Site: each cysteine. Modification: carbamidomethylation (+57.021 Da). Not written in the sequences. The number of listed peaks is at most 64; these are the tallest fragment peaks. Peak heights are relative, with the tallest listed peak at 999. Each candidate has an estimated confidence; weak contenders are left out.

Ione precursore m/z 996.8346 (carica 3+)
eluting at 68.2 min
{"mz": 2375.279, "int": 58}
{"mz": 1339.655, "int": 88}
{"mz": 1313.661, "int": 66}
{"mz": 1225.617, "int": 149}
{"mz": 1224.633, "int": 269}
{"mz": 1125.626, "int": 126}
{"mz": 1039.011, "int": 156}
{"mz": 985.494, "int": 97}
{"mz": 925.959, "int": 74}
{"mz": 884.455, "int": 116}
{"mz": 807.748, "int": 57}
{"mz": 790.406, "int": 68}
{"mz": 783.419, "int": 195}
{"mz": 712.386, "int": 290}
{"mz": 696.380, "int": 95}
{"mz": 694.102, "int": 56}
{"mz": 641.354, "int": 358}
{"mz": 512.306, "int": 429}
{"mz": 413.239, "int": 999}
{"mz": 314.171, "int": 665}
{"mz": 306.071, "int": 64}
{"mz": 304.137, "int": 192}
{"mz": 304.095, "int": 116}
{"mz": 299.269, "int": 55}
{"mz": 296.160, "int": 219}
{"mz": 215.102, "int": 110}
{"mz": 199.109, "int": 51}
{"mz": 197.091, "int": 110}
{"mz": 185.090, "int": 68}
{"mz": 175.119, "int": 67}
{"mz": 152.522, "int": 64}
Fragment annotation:
y1 175.119
y6 696.380
y8 884.455
y9 985.494
y12 1224.633
y19 2+ 925.959
y21 2+ 1039.011
b2 215.102
b3 314.171
b4 413.239
b5 512.306
b6 641.354
b7 712.386
b8 783.419
b2-H2O 197.091
b3-H2O 296.160
internal-PS 185.090
Best hit: [Acetyl]-ATVVVEAAEPEPSGSIANPAATTSPSLSHR (strong)
Molecular formula: C127H206N36O47
Precursor error: -0.5 ppm
Share of listed intensity explained: 78%
Cleavages seen: 14 of 29
Taxon: Bos taurus
Observed mass: 2987.482 Da
Stretches of unproven order: A1-T2, P10-E11, P12-N18, P19-A21, T23-S24, P25-H29

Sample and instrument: Species of origin: Bos taurus. Digestion protease: trypsin. Acquisition details: instrument Q Exactive HF, fragmentation HCD.